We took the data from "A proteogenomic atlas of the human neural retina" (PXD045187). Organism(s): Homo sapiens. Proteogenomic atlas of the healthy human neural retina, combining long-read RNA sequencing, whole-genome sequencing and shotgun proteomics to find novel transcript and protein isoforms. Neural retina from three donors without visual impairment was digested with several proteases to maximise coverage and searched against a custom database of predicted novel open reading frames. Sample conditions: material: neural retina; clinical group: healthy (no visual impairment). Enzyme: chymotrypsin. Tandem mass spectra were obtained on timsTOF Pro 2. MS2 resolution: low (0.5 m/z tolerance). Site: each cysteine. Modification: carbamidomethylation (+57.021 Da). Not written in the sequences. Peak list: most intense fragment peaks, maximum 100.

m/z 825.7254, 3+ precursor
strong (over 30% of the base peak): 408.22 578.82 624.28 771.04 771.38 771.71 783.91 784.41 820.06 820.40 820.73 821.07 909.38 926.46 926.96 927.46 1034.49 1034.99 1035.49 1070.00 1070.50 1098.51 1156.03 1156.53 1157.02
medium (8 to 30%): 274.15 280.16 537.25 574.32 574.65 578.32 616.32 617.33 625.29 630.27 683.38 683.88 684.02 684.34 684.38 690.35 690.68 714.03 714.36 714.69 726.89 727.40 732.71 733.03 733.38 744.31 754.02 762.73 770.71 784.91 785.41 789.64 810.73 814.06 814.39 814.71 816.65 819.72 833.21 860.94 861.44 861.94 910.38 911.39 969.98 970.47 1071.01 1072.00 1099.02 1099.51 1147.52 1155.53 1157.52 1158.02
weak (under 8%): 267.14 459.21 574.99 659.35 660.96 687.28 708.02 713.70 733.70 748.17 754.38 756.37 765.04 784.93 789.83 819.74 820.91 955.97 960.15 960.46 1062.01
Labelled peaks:
- y2 +NF, 280.16
- y4 +AG, 408.22
- y5 +E, 537.25
- y6 +S, 624.28
- y9 +PGM, 909.38
- b6, 616.32
- b12 2+, 578.32
- b14 2+ +PI, 683.38
- b15 2+ +S, 726.89
- b16 2+ +N, 783.91
- b18 2+ +PG, 860.94
- b19 2+ +M, 926.46
- b20 2+ +S, 969.98
- b21 2+ +E, 1034.49
- b22 2+ +A, 1070.50
- b23 2+ +G, 1098.51
- b24 2+ +N, 1156.03
- b24 3+, 771.04
- prec-H2O 3+, 820.06
- y9 iso1, 910.38
Matches:
1) SKANSQPSAGRAPISNPGMSEAGNF: very high
PTMs: none
Formula: C102H163N33O37S
Source protein: Replication protein A 32 kDa subunit (RPA2, P15927)
Residues: 170-194
Neutral mass: 2474.154 Da